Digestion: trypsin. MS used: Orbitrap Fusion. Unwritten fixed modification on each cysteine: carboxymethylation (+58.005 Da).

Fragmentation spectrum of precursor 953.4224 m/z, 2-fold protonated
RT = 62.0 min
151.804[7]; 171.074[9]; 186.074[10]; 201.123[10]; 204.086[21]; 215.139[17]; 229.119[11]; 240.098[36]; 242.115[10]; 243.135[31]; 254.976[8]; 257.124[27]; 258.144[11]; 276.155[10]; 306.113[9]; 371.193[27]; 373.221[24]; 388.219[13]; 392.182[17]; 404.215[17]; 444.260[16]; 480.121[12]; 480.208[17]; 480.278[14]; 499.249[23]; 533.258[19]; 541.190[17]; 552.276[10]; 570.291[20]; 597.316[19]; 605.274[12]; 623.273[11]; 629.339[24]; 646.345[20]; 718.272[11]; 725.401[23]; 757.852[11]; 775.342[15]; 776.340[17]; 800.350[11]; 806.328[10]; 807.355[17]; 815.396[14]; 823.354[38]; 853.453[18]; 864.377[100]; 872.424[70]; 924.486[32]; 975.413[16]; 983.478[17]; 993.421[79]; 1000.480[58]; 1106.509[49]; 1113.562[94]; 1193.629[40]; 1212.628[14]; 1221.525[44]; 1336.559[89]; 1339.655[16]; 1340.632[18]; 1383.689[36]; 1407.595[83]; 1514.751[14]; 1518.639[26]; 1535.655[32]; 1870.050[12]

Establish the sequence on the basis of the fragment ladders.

Taking the precursor at m/z 953.4224 with its charge of 2+, we get a neutral mass of 1904.830 Da.

The y ions, taken from the C-terminus, build up from water plus a proton (19.018):
y2 276.155: +257.137 = a gap that could be E + K, or R + T
y3 404.215: +128.060 = Q
y4 533.258: +129.043 = E
y5 646.345: +113.087 = L/I
y6 807.355: +161.010 = C(+58.01)
y7 864.377: +57.022 = G
y8 993.421: +129.044 = E
y9 1106.509: +113.088 = L/I
y10 1221.525: +115.016 = D
y11 1336.559: +115.034 = D
y12 1407.595: +71.036 = A
y13 1535.655: +128.060 = Q
The last y ion falls 370.18 short of MH+, which corresponds to an unread stretch

From the N-terminus, the b series, with one proton (1.007) as its origin:
b2 243.135: +242.128 = a gap that could be E + L/I, or K + N
b3 371.193: +128.058 = Q
b4 499.249: +128.056 = Q
b5 570.291: +71.042 = A
b7 800.350: +230.059 = a gap consistent with D + D

Together the steps give [242.128]QQADDLEGCLEQ[257.137], with each open stretch written as its mass. Leu and Ile weigh the same, so both are written L.

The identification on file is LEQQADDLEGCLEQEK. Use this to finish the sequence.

242.128 = LE (calculated 242.127)
257.137 = EK (calculated 257.138)
Whole peptide: calculated 1904.831 Da, measured 1904.830.

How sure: 99%
Peak identities:
| m/z | ion |
|---|---|
| 864.38 | y7 |
| 1336.56 | y11 |
| 1407.60 | y12 |
| 993.42 | y8 |
| 1106.51 | y9 |
| 1221.53 | y10 |
| 823.35 | y14-H2O^2+ |
| 1535.66 | y13 |
| 243.14 | b2 |
| 257.12 | QQ internal |
| 371.19 | b3 |
| 1518.64 | y13-NH3 |
| 499.25 | b4 |
| 646.35 | y5 |
| 570.29 | b5 |
| 533.26 | y4 |
| 404.22 | y3 |
| 807.36 | y6 |
| 215.14 | a2 |
| 975.41 | y8-H2O |
| 800.35 | b7 |
| 258.14 | y2-H2O |
| 276.16 | y2 |
| 552.28 | b5-H2O |
Probably mixed in: EVYMGNVLQGGEGQAPTR [z=2] - b2 229.12, y3 373.22, b3 392.18, y4 444.26, y6 629.34, y8 815.40, y9 872.42, y10 1000.48, y11 1113.56, y12 1212.63